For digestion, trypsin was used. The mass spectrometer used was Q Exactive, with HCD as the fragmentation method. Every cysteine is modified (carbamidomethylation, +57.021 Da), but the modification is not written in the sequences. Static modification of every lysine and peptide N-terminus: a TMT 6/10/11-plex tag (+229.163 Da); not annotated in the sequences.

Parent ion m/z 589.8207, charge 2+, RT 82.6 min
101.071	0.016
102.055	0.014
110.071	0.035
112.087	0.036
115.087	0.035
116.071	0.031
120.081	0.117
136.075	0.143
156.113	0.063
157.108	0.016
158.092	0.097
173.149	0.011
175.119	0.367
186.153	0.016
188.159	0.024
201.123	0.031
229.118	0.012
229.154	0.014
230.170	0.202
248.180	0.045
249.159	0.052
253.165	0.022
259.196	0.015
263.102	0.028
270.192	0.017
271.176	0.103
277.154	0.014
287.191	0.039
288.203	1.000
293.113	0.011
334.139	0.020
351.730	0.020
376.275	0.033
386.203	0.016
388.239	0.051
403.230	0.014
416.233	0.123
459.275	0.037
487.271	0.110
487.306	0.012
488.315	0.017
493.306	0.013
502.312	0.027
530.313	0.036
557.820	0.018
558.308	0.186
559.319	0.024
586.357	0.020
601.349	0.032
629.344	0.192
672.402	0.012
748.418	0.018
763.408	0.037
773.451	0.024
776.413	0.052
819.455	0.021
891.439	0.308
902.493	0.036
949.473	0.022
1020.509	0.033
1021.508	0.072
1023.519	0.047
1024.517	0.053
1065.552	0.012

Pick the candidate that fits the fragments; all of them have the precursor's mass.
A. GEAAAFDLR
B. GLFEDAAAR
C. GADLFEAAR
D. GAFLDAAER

Option: A; peptide: GEAAAFDLR. Matching b and y ions: 11 for A, 2 for B, 2 for C and 2 for D.

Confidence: 99%
Labelled peaks: {"288.203": "y2", "175.119": "y1", "891.439": "b7", "230.170": "tag ion", "629.344": "b5", "558.308": "b4", "416.233": "b2", "120.081": "imm(F)", "487.271": "b3", "271.176": "y2-NH3", "158.092": "y1-NH3", "776.413": "b6", "388.239": "a2", "287.191": "b1", "763.408": "y7", "459.275": "a3", "530.313": "a4", "112.087": "imm(R-NH3)", "601.349": "a5", "201.123": "DL-CO internal", "263.102": "FD internal", "334.139": "AFD internal", "748.418": "a6", "270.192": "y2-H2O", "157.108": "y1-H2O", "386.203": "y3-NH3", "259.196": "a1", "102.055": "imm(E)", "403.230": "y3", "229.118": "DL internal"}